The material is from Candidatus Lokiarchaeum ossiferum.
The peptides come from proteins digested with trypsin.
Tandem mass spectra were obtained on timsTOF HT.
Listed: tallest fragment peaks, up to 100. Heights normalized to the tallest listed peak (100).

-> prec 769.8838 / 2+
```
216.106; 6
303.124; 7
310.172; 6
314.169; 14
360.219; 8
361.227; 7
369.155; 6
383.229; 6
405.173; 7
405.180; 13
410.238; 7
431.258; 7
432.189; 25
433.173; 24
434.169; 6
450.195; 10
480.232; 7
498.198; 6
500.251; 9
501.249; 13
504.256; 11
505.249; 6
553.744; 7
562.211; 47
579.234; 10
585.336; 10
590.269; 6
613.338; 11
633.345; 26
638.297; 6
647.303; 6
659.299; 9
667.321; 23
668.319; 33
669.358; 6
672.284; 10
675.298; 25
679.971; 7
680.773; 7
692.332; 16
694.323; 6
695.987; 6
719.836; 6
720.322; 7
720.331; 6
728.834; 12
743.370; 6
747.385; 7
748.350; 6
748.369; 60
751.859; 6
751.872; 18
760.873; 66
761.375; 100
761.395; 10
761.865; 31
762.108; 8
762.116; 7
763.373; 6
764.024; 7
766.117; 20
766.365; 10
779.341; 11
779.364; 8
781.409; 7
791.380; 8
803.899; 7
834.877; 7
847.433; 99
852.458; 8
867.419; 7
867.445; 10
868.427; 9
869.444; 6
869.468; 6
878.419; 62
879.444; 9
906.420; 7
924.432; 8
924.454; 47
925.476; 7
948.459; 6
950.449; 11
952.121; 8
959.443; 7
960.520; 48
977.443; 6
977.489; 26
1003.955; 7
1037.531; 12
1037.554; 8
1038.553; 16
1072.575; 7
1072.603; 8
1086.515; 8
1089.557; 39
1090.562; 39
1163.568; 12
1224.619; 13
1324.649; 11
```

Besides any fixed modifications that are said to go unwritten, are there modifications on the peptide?
No reportable modification.

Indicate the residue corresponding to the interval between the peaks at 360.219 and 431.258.
The gap comes to 71.039. The residue that fits is alanine (A), residue mass 71.037.

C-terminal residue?
Lysine (K)

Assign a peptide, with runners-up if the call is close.
1) QSSFEIVDAMAAAAK (0.99)

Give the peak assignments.
761.38 precursor-NH3++
847.43 y(9)
760.87 precursor-H2O++
878.42 a(8)
748.37 y(8)
960.52 y(10)
562.21 b(5)-NH3
1090.56 y(11) 13C
1089.56 y(11)
633.35 y(7)
675.30 b(6)-NH3
432.19 b(4)-H2O
433.17 b(4)-NH3
692.33 b(6)
579.23 b(5)
450.20 b(4)
791.38 b(7)
360.22 y(4)
431.26 y(5)
906.42 b(8)
959.44 b(9)-H2O
303.12 b(3)
977.44 b(9)

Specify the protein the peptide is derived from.
Phosphoglycerate kinase (NEF87_004365, A0ABY6HXD5), residues 335 to 349.

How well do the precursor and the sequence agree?
The m/z should be 769.8796 in theory, so the error is +5.5 ppm.